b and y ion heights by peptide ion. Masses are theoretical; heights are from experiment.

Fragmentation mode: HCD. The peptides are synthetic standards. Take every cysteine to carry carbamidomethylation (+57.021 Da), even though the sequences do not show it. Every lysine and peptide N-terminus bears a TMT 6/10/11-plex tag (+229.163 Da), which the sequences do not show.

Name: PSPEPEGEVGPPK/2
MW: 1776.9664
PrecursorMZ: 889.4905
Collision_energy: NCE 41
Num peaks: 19
327.223 5 b1
376.276 85 y1
414.255 89 b2
473.328 57 y2
511.308 2 b3
570.381 78 y3
627.403 100 y4
640.350 79 b4
726.471 22 y5
855.514 4 y6
866.446 18 b6
912.535 13 y7
923.467 16 b7
1041.578 3 y8
1052.510 45 b8
1138.631 26 y9
1151.578 13 b9
1208.600 20 b10
1364.726 6 y11

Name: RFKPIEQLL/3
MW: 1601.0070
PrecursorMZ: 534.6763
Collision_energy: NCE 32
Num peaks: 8
132.102 7 y1
245.186 5 y2
445.802 4 b3^2
535.345 100 y7^2
550.871 3 b5^2
615.392 16 b6^2
679.421 40 b7^2
735.964 8 b8^2

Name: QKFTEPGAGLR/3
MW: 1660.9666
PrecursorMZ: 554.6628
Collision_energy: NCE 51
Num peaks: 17
120.081 17 imm(F)
175.119 94 y1
288.203 5 y2
345.224 10 y3
358.229 45 b1
416.262 8 y4
431.781 14 b3^2
473.283 22 y5
482.305 17 b4^2
546.826 25 b5^2
570.336 100 y6
595.353 7 b6^2
623.863 8 b7^2
699.378 6 y7
715.487 3 b2
800.426 8 y8
947.495 7 y9

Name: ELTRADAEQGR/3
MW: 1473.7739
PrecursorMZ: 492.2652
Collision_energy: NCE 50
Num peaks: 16
175.119 64 y1
232.140 16 y2
359.213 100 b1
360.199 40 y3
365.226 9 b4^2
400.745 3 b5^2
458.258 70 b6^2
472.297 46 b2
489.242 11 y4
493.777 7 b7^2
558.298 11 b8^2
558.791 9 y10^2
560.279 54 y5
573.345 18 b3
675.306 15 y6
746.343 17 y7

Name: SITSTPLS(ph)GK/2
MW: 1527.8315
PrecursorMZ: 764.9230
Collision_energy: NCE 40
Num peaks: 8
317.202 100 b1
376.276 91 y1
430.286 52 b2
433.297 41 y2
531.334 47 b3
618.366 72 b4
719.414 42 b5
929.551 6 b7

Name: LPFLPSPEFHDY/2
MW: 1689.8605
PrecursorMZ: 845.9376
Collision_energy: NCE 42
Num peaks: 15
182.081 1 y1
297.108 3 y2
343.254 100 b1
434.167 30 y3
440.307 14 b2
581.235 7 y4
587.375 86 b3
700.460 92 b4
797.512 3 b5
807.331 11 y6
884.544 19 b6
894.363 3 y7
991.416 4 y8
1110.640 10 b8
1257.708 2 b9

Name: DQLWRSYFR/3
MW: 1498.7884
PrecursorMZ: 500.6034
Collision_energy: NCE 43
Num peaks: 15
175.119 73 y1
322.187 9 y2
345.197 69 b1
457.735 4 y6^2
464.764 12 b5^2
473.256 100 b2
485.251 10 y3
508.280 17 b6^2
514.277 4 y7^2
572.283 47 y4
578.307 33 y8^2
586.340 48 b3
589.811 7 b7^2
663.346 5 b8^2
772.419 7 b4

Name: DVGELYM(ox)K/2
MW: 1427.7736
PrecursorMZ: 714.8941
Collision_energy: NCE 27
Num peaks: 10
345.197 100 b1
376.276 50 y1
444.266 75 b2
630.330 75 b4
686.374 50 y3
743.414 75 b5
799.459 25 y4
906.477 25 b6
985.523 25 y6
1084.591 25 y7

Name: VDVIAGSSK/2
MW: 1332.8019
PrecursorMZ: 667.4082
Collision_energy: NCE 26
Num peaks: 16
329.239 42 b1
376.276 12 y1
444.266 100 b2
463.308 14 y2
543.334 57 b3
550.340 12 y3
607.361 54 y4
656.418 60 b4
678.398 80 y5
727.455 38 b5
784.477 11 b6
791.482 54 y6
871.509 9 b7
890.551 64 y7
958.541 6 b8
1005.578 47 y8

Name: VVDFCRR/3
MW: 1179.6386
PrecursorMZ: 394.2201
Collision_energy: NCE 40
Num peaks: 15
166.114 4 y2^2
175.119 89 y1
246.129 6 y3^2
319.663 69 y4^2
329.239 100 b1
331.220 2 y2
377.177 5 y5^2
426.711 9 y6^2
428.307 36 b2
491.251 3 y3
543.334 71 b3
638.319 1 y4
690.402 3 b4
753.346 1 y5
852.414 2 y6

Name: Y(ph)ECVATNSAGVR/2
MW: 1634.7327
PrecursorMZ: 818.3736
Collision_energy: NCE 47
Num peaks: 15
175.119 100 y1
274.187 8 y2
331.209 16 y3
402.246 19 y4
473.200 39 b1
489.278 15 y5
602.242 33 b2
704.369 7 y7
762.273 44 b3
775.406 10 y8
861.342 23 b4
874.474 5 y9
932.379 12 b5
1034.505 4 y10
1163.547 3 y11

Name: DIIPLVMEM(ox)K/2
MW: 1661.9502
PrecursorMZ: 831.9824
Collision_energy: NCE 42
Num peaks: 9
345.197 100 b1
376.276 13 y1
458.281 74 b2
523.311 1 y2
571.365 36 b3
668.418 3 b4
781.502 6 b5
880.570 3 b6
1011.611 2 b7